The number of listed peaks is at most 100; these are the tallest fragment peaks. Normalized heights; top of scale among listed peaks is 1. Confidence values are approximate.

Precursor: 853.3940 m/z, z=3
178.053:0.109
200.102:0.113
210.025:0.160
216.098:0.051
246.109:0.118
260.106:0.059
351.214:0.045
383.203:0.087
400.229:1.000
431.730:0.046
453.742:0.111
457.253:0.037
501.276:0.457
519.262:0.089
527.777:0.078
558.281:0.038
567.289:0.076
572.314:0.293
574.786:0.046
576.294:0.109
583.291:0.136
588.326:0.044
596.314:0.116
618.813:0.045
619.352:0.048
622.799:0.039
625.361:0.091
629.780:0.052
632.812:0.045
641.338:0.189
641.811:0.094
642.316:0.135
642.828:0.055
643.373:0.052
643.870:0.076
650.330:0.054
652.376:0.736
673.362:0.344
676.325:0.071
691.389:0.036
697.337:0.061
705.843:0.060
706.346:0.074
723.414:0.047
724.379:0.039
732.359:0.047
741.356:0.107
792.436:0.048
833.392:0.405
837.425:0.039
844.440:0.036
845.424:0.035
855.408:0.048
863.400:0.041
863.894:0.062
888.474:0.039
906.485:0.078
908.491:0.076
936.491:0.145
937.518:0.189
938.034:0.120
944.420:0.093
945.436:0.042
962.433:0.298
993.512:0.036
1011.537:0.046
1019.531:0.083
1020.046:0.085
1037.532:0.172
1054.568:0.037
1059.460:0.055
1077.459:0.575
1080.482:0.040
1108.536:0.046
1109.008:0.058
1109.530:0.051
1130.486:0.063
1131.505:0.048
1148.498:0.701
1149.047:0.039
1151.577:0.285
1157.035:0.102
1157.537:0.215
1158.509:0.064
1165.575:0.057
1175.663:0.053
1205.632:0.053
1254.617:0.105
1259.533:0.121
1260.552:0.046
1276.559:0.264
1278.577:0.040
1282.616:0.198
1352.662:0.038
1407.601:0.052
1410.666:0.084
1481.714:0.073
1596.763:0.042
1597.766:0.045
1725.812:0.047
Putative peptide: SGTPPRPGSVTNMQADEC(+57.02)TATPQR
Certainty: 0.99
Monoisotopic mass: 2557.1649 Da; Error: -1.9 ppm; Bond coverage: 15 of 23; Protein match: Serine/arginine repetitive matrix protein 2 (Srrm2, Q8BTI8); Organism: Mus musculus; Neutral mass: 2557.160 Da
Annotated peaks: 400.229 -> y3, 501.276 -> y4, 572.314 -> y5, 673.362 -> y6, 833.392 -> y7, 962.433 -> y8, 1077.459 -> y9, 1148.498 -> y10, 1276.559 -> y11, 1407.601 -> y12, 1157.035 -> y21(2+), 246.109 -> b3, 596.314 -> b6, 837.425 -> b9, 936.491 -> b10, 1037.532 -> b11, 1151.577 -> b12, 576.294 -> b12(2+), 1282.616 -> b13, 641.811 -> b13(2+), 1410.666 -> b14, 705.843 -> b14(2+), 1481.714 -> b15, 741.356 -> b15(2+), 1596.763 -> b16, 863.400 -> b17(2+), 383.203 -> y3-17, 944.420 -> y8-18, 1059.460 -> y9-18, 1130.486 -> y10-18, 1259.533 -> y11-17, 629.780 -> y11-18(2+), 1019.531 -> b11-18, 567.289 -> b12-18(2+), 632.812 -> b13-18(2+), 697.337 -> b14-17(2+), 908.491 -> a10, 1254.617 -> a13, 200.102 -> QA internal, 216.098 -> TN internal, 260.106 -> MQ internal, 351.214 -> PPR internal, 642.316 -> b13(2+) iso1, 642.828 -> b13(2+) iso2, 706.346 -> b14(2+) iso1, 863.894 -> b17(2+) iso1, 945.436 -> y8-18 iso1, 1131.505 -> y10-18 iso1, 1157.537 -> y21(2+) iso1, 1260.552 -> y11-17 iso1, 1597.766 -> b16 iso1

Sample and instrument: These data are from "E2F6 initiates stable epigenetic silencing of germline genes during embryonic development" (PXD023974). The sample was taken from Mus musculus. Sample conditions: strain: E14TG2a embryonic stem cells; material: nuclear extract; genotype: 3xHA-E2F6 expressing; treatment: anti-HA immunoprecipitation. The instrument used was Q Exactive Plus.